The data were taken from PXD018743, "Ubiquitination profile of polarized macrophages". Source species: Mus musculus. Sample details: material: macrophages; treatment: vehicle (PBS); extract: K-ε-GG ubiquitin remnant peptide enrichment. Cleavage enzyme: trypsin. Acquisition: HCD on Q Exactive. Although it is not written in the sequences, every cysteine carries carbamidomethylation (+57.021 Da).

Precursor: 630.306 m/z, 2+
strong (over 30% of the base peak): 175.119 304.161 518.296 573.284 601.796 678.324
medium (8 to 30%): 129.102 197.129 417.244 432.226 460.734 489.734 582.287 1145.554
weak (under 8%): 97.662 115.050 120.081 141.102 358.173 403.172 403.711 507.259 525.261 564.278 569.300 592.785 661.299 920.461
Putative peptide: (pyro)-QLDK(gg)CTIER
Reliability: near certain
Modified residues: cyclisation to pyroglutamate on the N-terminus and a diglycine remnant of ubiquitin on K4; Formula: C51H86N16O19S; Calculated monoisotopic mass: 1258.5976 Da; Explained intensity: 59%; Backbone bonds with an ion: 6 of 8; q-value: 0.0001; From protein: MORC family CW-type zinc finger protein 3 (Morc3, F7BJB9); Position in protein: 825-833; Protein's organism: Mus musculus; Observed mass: 1258.597 Da; Order not fixed by the main ion series: Q1-D3
Peak assignments: 175.119 [y1], 197.129 [a2], 304.161 [y2], 358.173 [internal DK(gg)], 403.172 [internal K(gg)C], 417.244 [y3], 460.734 [y6++], 518.296 [y4], 564.278 [b4-H2O], 582.287 [b4], 661.299 [y5-NH3], 678.324 [y5], 920.461 [y6]